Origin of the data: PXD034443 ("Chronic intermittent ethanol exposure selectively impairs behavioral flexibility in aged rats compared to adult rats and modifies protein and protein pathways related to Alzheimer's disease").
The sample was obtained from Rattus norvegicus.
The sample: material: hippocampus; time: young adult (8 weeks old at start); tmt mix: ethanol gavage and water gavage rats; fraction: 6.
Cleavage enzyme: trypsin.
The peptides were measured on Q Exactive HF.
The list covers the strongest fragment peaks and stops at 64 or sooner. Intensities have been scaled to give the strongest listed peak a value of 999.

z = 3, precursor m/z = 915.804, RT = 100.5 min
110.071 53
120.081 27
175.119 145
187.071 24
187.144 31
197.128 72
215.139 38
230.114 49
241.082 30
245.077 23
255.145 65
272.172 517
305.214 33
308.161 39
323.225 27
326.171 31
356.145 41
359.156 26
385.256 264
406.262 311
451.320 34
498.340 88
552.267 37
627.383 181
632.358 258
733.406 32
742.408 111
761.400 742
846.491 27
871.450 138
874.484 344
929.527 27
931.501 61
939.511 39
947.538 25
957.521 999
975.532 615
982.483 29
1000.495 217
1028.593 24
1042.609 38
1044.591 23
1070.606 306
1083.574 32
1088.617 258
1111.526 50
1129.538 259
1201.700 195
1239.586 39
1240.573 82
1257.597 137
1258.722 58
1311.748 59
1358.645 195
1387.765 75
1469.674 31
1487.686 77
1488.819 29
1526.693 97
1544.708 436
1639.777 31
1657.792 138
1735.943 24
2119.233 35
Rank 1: (+304.21)-TPEELTILGETQEEEDEILPR 0.99
Modified residues: a TMTpro tag on the N-terminus
Calculated mass: 2744.3928 Da
Intensity explained: 93%
Bond coverage: 19 of 20
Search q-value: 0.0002
Species: Rattus norvegicus
Measured neutral mass: 2744.390 Da
Identified fragments: {"y1": 175.12, "y2": 272.17, "y3": 385.26, "y4": 498.34, "y5": 627.38, "y6": 742.41, "y7": 871.45, "y8": 1000.50, "y9": 1129.54, "y10": 1257.60, "y11": 1358.65, "y12": 1487.69, "y13": 1544.71, "y14": 1657.79, "b1": 406.26, "b3": 632.36, "b4": 761.40, "b5": 874.48, "b6": 975.53, "b7": 1088.62, "b8": 1201.70, "b9": 1258.72, "b10": 1387.77, "b11": 1488.82, "y2-NH3": 255.15, "y8-H2O": 982.48, "y9-H2O": 1111.53, "y10-H2O": 1239.59, "y10-NH3": 1240.57, "y12-H2O": 1469.67, "y13-H2O": 1526.69, "y14-H2O": 1639.78, "b6-H2O": 957.52, "b7-H2O": 1070.61, "a4": 733.41, "a5": 846.49, "a6": 947.54, "internal GE": 187.07, "internal LT-CO": 187.14, "internal LT-H2O": 197.13, "internal LT": 215.14, "internal TQ": 230.11, "internal ED": 245.08, "internal PEE": 356.15, "internal ETQ": 359.16, "whole tag": 305.21}